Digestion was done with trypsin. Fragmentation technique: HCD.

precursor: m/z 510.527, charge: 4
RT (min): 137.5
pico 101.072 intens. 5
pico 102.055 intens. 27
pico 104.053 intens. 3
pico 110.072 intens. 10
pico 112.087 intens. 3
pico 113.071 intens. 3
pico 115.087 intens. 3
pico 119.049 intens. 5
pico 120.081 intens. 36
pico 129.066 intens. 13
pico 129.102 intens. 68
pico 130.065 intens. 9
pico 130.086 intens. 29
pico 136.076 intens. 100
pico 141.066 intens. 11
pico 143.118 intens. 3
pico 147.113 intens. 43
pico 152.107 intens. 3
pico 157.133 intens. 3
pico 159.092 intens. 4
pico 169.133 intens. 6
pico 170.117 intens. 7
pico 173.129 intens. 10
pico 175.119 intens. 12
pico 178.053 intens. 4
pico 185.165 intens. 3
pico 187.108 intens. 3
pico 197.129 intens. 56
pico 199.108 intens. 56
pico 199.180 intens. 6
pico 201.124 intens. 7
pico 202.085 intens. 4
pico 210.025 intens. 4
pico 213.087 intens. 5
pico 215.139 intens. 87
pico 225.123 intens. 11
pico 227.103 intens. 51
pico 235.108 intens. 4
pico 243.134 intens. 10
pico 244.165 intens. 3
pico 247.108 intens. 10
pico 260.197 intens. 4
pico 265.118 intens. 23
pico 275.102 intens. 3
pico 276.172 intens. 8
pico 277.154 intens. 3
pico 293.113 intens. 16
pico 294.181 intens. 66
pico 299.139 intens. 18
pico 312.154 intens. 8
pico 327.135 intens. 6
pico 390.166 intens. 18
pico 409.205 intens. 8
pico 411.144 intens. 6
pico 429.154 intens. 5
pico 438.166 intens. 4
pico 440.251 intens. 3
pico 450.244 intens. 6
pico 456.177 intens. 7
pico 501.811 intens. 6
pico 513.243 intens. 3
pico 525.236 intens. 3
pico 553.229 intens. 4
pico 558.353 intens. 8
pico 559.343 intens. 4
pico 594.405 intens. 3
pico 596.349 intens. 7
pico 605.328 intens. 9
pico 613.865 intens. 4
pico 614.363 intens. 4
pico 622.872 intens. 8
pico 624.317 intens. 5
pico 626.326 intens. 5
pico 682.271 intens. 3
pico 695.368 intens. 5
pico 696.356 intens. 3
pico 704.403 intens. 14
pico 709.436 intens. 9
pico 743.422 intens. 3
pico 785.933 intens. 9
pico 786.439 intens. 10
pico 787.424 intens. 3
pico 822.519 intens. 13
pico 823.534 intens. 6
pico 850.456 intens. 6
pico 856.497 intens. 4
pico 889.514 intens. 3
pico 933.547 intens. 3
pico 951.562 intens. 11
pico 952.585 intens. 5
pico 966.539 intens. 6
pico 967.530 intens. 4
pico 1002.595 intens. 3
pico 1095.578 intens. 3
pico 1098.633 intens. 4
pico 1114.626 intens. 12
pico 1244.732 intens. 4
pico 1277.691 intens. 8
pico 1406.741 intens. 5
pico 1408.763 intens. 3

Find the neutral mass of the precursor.
Taking the proton mass 1.00728 off the m/z and then multiplying by 4 gives 2038.079 Da.

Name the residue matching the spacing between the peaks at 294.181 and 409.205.
gap=115.024; residue=aspartate (D); residue mass=115.027

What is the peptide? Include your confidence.
ELPEYYELIRKPVDFK [secure, 99%]

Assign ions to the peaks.
102.06: a_1, 112.09: R-NH3 immonium, 120.08: F immonium, 129.10: y_1-H2O, 130.09: y_1-NH3, 136.08: Y immonium, 147.11: y_1, 169.13: int PV-CO, 197.13: int PV, 199.11: int PE-CO, 215.14: a_2, 225.12: b_2-H2O, 227.10: int PE, 243.13: b_2, 265.12: int EY-CO, 275.10: int EY-H2O, 276.17: y_2-H2O, 277.15: y_2-NH3, 293.11: int EY, 294.18: y_2, 299.14: int YY-CO, 312.15: int PVD, 327.14: int YY, 390.17: int PEY, 409.21: y_3, 438.17: int EYY-H2O, 440.25: int KPVD, 456.18: int EYY, 501.81: y_8++, 553.23: int PEYY, 558.35: y_9++, 605.33: y_5, 613.87: y_10-H2O++, 614.36: y_10-NH3++, 622.87: y_10++, 682.27: int PEYYE, 704.40: y_11++, 785.93: y_12++, 786.44: y_12++ M+1, 850.46: y_13++, 889.51: y_7, 1244.73: y_10

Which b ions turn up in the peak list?
b2.

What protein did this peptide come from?
SWI/SNF-related matrix-associated actin-dependent regulator of chromatin subfamily A member 2 (SMARCA2, P51531), residues 1435 to 1450; number of other genes with the same peptide: 1.